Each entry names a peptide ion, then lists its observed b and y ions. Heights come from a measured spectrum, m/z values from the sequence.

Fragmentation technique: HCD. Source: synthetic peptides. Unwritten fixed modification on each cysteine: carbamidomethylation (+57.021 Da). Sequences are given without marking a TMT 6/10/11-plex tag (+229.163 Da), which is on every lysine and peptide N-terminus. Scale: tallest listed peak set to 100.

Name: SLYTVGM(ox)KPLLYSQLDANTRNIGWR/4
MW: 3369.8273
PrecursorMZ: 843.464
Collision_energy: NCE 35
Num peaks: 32
175.119 29 y1
317.202 9 b1
418.220 6 y3
430.286 11 b2
451.751 3 y7++
544.291 100 y9++
593.350 9 b3
645.347 6 y5
677.894 20 b8++
694.397 17 b4
722.376 3 y12++
765.892 6 y13++
782.962 6 b10++
792.111 9 y18+++
793.466 14 b5
801.448 3 y6
847.424 6 y14++
850.487 9 b6
903.966 6 y15++
909.503 3 b20+++
921.036 3 b12++
926.836 3 y22+++
947.518 3 b21+++
960.508 9 y16++
964.552 6 b13++
1009.034 46 y17++
1018.885 3 y24+++
1028.581 6 b14++
1066.246 3 b24+++
1087.576 6 y9
1142.637 11 b16++
1187.663 11 y18++

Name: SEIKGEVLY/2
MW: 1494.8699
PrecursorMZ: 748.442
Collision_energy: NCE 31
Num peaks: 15
295.165 2 y2
317.202 4 b1
446.245 9 b2
458.797 10 b4++
487.308 4 b5++
551.829 73 b6++
559.329 5 b3
601.363 93 b7++
657.905 100 b8++
916.587 1 b4
937.556 6 y6
1050.640 5 y7
1102.651 4 b6
1179.682 4 y8
1201.719 2 b7

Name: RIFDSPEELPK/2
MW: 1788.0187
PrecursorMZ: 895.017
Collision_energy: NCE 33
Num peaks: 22
376.276 19 y1
386.271 11 b1
473.328 82 y2
499.355 4 b2
537.793 1 b7++
586.413 15 y3
602.314 6 b8++
646.424 3 b3
658.856 5 b9++
707.382 2 b10++
715.455 8 y4
761.451 100 b4
844.498 2 y5
848.483 6 b5
941.551 9 y6
1028.583 53 y7
1074.578 5 b7
1143.609 3 y8
1203.621 16 b8
1290.678 2 y9
1316.705 13 b9
1403.762 2 y10

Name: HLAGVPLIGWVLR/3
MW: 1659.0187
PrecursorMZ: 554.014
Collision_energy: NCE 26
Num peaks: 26
175.119 3 y1
240.660 2 b2++
276.179 5 b3++
288.203 2 y2
304.690 33 b4++
354.224 29 b5++
367.229 5 b1
372.232 2 y6++
387.271 4 y3
402.750 16 b6++
459.292 20 b7++
477.300 100 y8++
480.313 5 b2
515.834 3 b8++
526.834 1 y9++
544.345 3 b9++
551.350 6 b3
573.351 10 y4
608.372 39 b4
630.372 54 y5
707.440 94 b5
743.456 45 y6
856.540 14 y7
917.577 8 b7
953.593 59 y8
1109.683 1 y10

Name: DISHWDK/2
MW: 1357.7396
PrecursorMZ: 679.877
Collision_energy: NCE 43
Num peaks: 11
345.197 70 b1
376.276 100 y1
458.281 25 b2
491.303 19 y2
545.313 30 b3
677.382 26 y3
682.372 21 b4
814.441 6 y4
901.473 6 y5
983.478 8 b6
1014.557 3 y6

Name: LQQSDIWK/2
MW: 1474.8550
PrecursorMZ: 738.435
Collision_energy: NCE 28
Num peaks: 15
343.254 59 b1
376.276 50 y1
471.313 38 b2
562.355 44 y2
567.311 3 y7++
599.371 28 b3
675.439 99 y3
686.403 14 b4
790.466 15 y4
801.430 100 b5
877.498 26 y5
914.514 26 b6
1005.557 18 y6
1100.594 16 b7
1133.615 27 y7

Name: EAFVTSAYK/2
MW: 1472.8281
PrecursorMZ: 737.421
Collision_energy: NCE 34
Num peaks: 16
359.213 100 b1
376.276 69 y1
430.250 63 b2
539.339 34 y2
577.318 61 b3
610.376 20 y3
676.387 42 b4
697.408 27 y4
777.434 16 b5
798.456 43 y5
864.466 10 b6
897.524 20 y6
935.504 11 b7
1044.593 14 y7
1098.567 8 b8
1115.630 17 y8

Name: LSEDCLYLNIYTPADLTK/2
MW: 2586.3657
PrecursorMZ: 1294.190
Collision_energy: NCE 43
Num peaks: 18
343.254 49 b1
376.276 60 y1
430.286 25 b2
477.323 40 y2
559.329 22 b3
590.407 48 y3
674.356 100 b4
705.434 13 y4
776.472 6 y5
834.386 67 b5
873.524 39 y6
947.471 55 b6
974.572 6 y7
1110.534 36 b7
1137.635 5 y8
1223.618 11 b8
1250.719 3 y9
1337.661 14 b9

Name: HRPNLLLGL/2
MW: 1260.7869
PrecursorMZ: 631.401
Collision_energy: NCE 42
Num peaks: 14
132.102 21 y1
189.123 26 y2
302.207 5 y3
367.229 18 b1
367.717 68 b4++
424.259 82 b5++
480.801 100 b6++
537.343 29 b7++
565.853 11 b8++
734.426 13 b4
847.510 26 b5
895.572 8 y8
960.594 18 b6
1130.700 3 b8

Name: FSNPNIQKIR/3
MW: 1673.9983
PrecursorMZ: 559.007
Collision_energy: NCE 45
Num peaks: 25
175.119 46 y1
288.203 8 y2
323.234 1 y3++
377.239 32 b1
387.263 3 y4++
443.805 3 y5++
464.271 39 b2
500.827 1 y6++
549.353 21 y7++
578.314 100 b3
606.375 4 y8++
645.461 5 y3
649.891 6 y9++
675.366 5 b4
694.409 1 b8++
750.951 3 b9++
773.519 10 y4
789.409 26 b5
886.604 8 y5
902.493 5 b6
1000.646 6 y6
1030.552 4 b7
1097.699 20 y7
1211.742 2 y8
1298.774 5 y9

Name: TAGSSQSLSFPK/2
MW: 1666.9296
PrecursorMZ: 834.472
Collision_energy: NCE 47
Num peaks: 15
331.218 66 b1
376.276 39 y1
402.255 32 b2
459.276 33 b3
473.328 100 y2
518.305 22 y7++
546.308 32 b4
605.337 15 y9++
620.397 7 y3
633.341 22 b5
707.429 5 y4
761.399 25 b6
848.431 25 b7
961.515 8 b8
1048.547 5 b9

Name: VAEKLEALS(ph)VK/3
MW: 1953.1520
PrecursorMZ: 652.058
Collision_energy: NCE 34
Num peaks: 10
329.239 37 b1
376.276 100 y1
400.276 15 b2
443.792 31 b4++
475.344 34 y2
500.334 29 b5++
529.318 15 b3
564.855 85 b6++
600.374 59 b7++
656.916 31 b8++

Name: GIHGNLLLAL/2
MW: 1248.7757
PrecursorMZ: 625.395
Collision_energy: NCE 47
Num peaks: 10
132.102 2 y1
203.139 2 y2
287.192 6 b1
354.703 100 b5++
400.276 28 b2
411.245 11 b6++
537.335 8 b3
594.356 5 b4
708.399 11 b5
821.483 1 b6

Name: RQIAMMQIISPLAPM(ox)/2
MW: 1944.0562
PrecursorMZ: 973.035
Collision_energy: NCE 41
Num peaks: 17
166.053 27 y1
263.106 100 y2
334.143 9 y3
386.271 5 b1
514.330 1 b2
544.799 72 b7++
601.341 30 b8++
627.414 2 b3
657.883 9 b9++
698.451 3 b4
701.399 8 b10++
829.492 4 b5
960.532 7 b6
1088.591 14 b7
1201.675 5 b8
1314.759 2 b9
1401.791 2 b10